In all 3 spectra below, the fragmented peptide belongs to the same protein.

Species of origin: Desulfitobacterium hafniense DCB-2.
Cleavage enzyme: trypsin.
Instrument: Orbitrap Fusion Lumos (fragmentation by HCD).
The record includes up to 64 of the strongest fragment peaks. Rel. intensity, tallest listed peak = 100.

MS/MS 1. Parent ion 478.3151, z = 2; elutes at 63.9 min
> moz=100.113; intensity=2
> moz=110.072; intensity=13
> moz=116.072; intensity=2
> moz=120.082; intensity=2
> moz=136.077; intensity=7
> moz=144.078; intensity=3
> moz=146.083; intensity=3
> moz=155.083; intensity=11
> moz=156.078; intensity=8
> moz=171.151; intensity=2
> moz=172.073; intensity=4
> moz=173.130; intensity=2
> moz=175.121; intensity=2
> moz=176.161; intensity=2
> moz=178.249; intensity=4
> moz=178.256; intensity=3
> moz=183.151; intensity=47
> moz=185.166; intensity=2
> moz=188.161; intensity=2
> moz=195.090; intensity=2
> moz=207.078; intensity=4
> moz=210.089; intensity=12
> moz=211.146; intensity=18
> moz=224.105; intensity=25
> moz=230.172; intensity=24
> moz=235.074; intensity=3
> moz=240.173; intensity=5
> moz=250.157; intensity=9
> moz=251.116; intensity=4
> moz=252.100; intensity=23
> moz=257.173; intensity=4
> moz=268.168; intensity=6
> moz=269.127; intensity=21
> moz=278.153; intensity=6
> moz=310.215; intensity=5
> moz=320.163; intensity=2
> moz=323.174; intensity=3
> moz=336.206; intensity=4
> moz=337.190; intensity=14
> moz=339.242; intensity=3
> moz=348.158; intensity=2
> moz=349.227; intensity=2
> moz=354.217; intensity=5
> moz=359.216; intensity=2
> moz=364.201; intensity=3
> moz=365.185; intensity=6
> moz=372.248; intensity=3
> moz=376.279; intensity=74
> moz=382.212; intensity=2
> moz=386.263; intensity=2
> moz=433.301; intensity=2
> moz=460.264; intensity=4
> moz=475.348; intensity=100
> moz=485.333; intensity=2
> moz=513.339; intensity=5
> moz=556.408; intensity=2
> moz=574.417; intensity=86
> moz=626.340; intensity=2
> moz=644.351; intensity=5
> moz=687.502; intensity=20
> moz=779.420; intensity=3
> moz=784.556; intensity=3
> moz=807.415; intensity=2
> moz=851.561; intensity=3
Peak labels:
376.279: y1
475.348: y2
574.417: y3
687.502: y4
784.556: y5
172.073: b2
269.127: b3
382.212: b4
556.408: y3-H2O
251.116: b3-H2O
252.100: b3-NH3
364.201: b4-H2O
365.185: b4-NH3
144.078: a2
354.217: a4
155.083: GP internal
183.151: PI-CO internal
211.146: PI internal
268.168: GPI internal
310.215: PIV internal
230.172: cleaved tag
Peptide matches:
1. NGPIVVK(tmt) - 98%

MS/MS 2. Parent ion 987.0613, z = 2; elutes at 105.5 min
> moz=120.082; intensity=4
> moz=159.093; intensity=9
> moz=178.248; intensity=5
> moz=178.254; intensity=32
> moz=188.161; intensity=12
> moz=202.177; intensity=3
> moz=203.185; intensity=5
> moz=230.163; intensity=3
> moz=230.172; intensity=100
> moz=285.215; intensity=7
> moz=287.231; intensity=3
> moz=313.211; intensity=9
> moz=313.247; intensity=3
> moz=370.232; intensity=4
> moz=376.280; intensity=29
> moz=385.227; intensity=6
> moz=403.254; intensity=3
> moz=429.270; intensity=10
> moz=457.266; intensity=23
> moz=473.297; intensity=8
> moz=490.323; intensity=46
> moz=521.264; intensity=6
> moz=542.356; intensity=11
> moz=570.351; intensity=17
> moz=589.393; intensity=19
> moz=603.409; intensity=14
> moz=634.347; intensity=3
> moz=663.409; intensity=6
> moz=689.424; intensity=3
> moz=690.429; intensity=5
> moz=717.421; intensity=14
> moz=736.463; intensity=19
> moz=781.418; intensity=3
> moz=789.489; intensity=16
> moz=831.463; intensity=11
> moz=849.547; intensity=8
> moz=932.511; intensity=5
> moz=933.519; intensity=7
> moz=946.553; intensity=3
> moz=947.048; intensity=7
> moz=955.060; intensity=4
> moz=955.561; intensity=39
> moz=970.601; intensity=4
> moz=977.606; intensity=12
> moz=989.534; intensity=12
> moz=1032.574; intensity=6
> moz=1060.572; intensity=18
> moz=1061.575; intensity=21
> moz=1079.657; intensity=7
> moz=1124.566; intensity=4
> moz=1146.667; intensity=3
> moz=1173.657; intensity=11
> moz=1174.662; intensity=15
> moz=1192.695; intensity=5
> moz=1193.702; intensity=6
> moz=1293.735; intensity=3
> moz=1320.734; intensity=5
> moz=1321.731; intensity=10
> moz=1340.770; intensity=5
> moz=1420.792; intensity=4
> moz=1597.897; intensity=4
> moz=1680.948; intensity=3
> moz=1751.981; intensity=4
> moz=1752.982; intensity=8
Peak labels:
376.280: y1
490.323: y2
589.393: y3
736.463: y4
849.547: y5
977.606: y7
1192.695: y9
521.264: b3
634.347: b4
781.418: b5
1124.566: b9
473.297: y2-NH3
370.232: b2-CH4SO
457.266: b3-CH4SO
570.351: b4-CH4SO
717.421: b5-CH4SO
831.463: b6-CH4SO
932.511: b7-CH4SO
989.534: b8-CH4SO
1060.572: b9-CH4SO
1173.657: b10-CH4SO
1320.734: b11-CH4SO
955.060: prec-CH4SO++
120.082: imm. F
230.172: cleaved tag
1061.575: b9-CH4SO 13C
1174.662: b10-CH4SO 13C
1193.702: y9 13C
Peptide matches:
1. (tmt)-M(ox)GSLFNTGAIFVNK(tmt) - 99%

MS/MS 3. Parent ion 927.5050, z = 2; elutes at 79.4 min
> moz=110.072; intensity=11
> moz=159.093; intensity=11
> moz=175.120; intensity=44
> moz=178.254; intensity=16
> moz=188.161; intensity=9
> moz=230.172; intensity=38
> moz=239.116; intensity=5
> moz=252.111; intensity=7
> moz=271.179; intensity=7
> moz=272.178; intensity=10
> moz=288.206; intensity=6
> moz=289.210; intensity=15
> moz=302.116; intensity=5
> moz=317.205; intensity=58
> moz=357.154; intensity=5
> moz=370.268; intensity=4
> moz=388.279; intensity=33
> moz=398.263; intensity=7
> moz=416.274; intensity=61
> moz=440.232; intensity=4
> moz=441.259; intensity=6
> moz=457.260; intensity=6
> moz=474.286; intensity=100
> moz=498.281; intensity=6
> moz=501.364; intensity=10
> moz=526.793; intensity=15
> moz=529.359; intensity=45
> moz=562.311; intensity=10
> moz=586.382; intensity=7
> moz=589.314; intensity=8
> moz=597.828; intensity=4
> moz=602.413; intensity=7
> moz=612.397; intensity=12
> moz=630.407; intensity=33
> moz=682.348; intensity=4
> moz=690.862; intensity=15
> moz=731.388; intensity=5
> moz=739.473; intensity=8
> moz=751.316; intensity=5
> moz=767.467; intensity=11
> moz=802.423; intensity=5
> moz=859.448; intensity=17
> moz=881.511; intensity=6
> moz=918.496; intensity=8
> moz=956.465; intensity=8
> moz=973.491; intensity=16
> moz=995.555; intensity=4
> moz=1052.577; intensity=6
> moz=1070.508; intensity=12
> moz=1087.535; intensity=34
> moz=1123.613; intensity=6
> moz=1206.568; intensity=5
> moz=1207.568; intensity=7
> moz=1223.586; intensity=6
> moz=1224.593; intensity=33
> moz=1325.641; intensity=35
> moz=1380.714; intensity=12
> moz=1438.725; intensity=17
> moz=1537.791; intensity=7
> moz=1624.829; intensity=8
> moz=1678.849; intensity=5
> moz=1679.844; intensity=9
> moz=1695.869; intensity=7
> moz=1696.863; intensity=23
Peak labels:
175.120: y1
288.206: y2
474.286: y3
589.314: y4
731.388: y6
802.423: y7
859.448: y8
973.491: y9
1087.535: y10
1224.593: y11
1325.641: y12
1438.725: y13
1537.791: y14
317.205: b1
416.274: b2
529.359: b3
630.407: b4
767.467: b5
881.511: b6
995.555: b7
498.281: b7++
1052.577: b8
526.793: b8++
1123.613: b9
562.311: b9++
597.828: b10++
1380.714: b12
690.862: b12++
271.179: y2-NH3
457.260: y3-NH3
956.465: y9-NH3
1070.508: y10-NH3
1207.568: y11-NH3
398.263: b2-H2O
612.397: b4-H2O
682.348: b12-NH3++
289.210: a1
388.279: a2
501.364: a3
602.413: a4
739.473: a5
918.496: prec-H2O++
239.116: TH internal
252.111: HN internal
302.116: DW internal
357.154: NNGA internal
110.072: imm. H
159.093: imm. W
230.172: cleaved tag
Peptide matches:
1. (tmt)-SVLTHNNGAAADWLR - 99%

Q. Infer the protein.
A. Urocanate reductase (Dhaf_3960, B8FSI5).

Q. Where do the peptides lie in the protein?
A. NGPIVVK (53-59), SVLTHNNGAAADWLR (229-243), MGSLFNTGAIFVNK (391-404).

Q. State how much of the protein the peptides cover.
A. Of the 577 residues in the protein, the peptides cover 36, or 6%.